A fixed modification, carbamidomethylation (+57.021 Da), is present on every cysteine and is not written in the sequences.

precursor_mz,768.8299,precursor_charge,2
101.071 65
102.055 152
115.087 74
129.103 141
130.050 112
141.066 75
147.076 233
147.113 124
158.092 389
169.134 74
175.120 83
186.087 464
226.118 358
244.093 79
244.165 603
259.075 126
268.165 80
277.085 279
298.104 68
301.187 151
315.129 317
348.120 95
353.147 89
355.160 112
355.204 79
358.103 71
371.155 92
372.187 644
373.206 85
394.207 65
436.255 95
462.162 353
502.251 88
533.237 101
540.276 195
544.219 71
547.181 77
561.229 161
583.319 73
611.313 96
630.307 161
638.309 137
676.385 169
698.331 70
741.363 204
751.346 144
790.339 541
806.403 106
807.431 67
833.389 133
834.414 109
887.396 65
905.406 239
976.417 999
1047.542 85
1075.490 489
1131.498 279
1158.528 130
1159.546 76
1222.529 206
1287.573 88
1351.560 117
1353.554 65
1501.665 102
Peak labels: 147.113 y1, 244.165 y2, 373.206 y3, 502.251 y4, 630.307 y5, 790.339 y6, 976.417 y7, 1075.490 y8, 1222.529 y9, 1351.560 y10, 186.087 b2, 315.129 b3, 462.162 b4, 561.229 b5, 129.103 y1-H2O, 1158.528 y9-CH4SO, 1287.573 y10-CH4SO, 298.104 b3-NH3, 158.092 a2, 533.237 a5, 259.075 EM(+15.99)-H2O internal, 277.085 EM(+15.99) internal, 348.120 AEM(+15.99) internal, 547.181 CQEE internal, 101.071 immonium Q, 102.055 immonium E
Possible sequences:
#1 NAEM(+15.99)VWCQEEPK: high
PTMs: oxidation on M4
Chemical formula: C64H97N17O23S2
Intensity explained: 56%
Bond coverage: 10 of 11
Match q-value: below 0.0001
Neutral mass: 1535.645 Da

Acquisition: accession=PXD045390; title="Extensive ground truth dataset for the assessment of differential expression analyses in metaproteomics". Proteins were subjected to digestion with trypsin. Mass spectrometer Orbitrap Exploris 480, fragmentation HCD.